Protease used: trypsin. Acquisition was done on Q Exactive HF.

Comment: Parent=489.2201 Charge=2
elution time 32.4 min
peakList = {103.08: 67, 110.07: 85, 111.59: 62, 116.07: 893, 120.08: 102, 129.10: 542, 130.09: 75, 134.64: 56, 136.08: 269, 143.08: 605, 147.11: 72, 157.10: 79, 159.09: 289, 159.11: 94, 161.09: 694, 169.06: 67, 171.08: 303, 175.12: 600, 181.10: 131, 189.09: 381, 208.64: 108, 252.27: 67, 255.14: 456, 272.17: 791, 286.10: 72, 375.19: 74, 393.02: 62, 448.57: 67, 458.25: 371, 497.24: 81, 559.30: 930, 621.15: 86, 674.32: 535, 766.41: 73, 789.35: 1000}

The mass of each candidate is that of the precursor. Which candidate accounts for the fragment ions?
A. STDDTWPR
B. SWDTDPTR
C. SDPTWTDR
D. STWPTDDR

A; STDDTWPR. Count the b and y ions that match: 7 for A, 1 for B, 1 for C and 3 for D.

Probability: 99%
Fragment matches: {"159.09": "Imm-W", "161.09": "a2", "171.08": "b2-H2O", "175.12": "y1", "189.09": "b2", "255.14": "y2-NH3", "272.17": "y2", "286.10": "b3-H2O", "458.25": "y3", "559.30": "y4", "674.32": "y5", "789.35": "y6"}